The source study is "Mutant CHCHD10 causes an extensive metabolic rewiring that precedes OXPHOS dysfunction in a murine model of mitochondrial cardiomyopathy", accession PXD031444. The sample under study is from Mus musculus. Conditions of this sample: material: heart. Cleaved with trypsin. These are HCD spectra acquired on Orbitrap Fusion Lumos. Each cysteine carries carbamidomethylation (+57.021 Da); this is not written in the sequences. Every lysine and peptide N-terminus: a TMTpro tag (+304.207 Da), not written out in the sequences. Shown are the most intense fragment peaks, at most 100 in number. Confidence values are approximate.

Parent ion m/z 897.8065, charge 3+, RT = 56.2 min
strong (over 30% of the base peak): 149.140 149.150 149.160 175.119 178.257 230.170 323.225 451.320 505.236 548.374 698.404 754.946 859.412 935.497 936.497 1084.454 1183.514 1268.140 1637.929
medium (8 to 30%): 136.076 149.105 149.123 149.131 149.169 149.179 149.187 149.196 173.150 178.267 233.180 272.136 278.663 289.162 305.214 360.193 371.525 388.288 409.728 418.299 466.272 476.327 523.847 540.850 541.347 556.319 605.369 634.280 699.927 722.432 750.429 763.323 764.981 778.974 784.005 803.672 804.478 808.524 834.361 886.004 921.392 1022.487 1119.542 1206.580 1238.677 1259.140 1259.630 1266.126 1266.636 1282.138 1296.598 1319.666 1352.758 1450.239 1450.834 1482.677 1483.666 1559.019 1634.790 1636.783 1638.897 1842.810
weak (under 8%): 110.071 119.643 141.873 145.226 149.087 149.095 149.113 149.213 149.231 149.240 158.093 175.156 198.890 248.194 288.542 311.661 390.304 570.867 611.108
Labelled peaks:
| m/z | ion |
|---|---|
| 175.119 | y1 |
| 289.162 | y2 |
| 505.236 | y4 |
| 634.280 | y5 |
| 763.323 | y6 |
| 834.361 | y7 |
| 921.392 | y8 |
| 1084.454 | y9 |
| 1183.514 | y10 |
| 1296.598 | y11 |
| 1482.677 | y13 |
| 418.299 | b1 |
| 476.327 | b3^2 |
| 540.850 | b4^2 |
| 605.369 | b5^2 |
| 698.404 | b7^2 |
| 754.946 | b8^2 |
| 804.478 | b9^2 |
| 886.004 | b10^2 |
| 1259.140 | b17^2 |
| 158.093 | y1-NH3 |
| 272.136 | y2-NH3 |
| 390.304 | a1 |
| 136.076 | Imm-Y |
| 305.214 | tag ion |
| 541.347 | b4^2 iso1 |
| 1259.630 | b17^2 iso1 |
Peptide: LKTEEGEIVYSAEESENR
Confidence: high
Calculated monoisotopic mass: 2690.3896 Da
Precursor error: +3.0 ppm
Bonds covered: 14 of 17
From protein: Heterogeneous nuclear ribonucleoprotein L-like (Hnrnpll, Q921F4)
Residues: 27-44
Protein's organism: Mus musculus
Observed mass: 2690.398 Da